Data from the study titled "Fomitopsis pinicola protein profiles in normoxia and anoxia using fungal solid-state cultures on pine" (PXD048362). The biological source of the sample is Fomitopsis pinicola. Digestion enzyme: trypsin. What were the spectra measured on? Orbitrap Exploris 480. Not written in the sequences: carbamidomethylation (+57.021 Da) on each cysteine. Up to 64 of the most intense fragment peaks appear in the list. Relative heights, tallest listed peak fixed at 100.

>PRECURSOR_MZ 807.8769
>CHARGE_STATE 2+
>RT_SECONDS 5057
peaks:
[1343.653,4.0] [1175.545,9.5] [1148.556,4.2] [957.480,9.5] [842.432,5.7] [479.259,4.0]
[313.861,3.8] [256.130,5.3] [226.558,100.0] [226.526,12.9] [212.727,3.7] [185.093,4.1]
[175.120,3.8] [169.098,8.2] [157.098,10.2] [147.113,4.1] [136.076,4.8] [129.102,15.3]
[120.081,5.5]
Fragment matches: imm F at 120.081; a2 at 129.102; imm Y at 136.076; y1 at 147.113; b2 at 157.098; internal PAS at 256.130; y4 at 479.259; y7 at 842.432; y8 at 957.480; y10 at 1175.545; y12 at 1343.653
Hits:
#1 GVDPASMDSYLNAFK, almost certain
Molecular formula: C71H107N17O24S
Monoisotopic mass: 1613.7396 Da
Precursor error: -0.2 ppm
Intensity explained: 36%
Bonds covered: 7 of 14
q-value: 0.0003
Protein: Aspartate--tRNA ligase, cytoplasmic (FOMPIDRAFT_1014148, S8EJ70)
Precursor neutral mass: 1613.739 Da
Order not fixed by the main ion series: G1-V2, P4-A5, S6-M7, S9-L11, N12-F14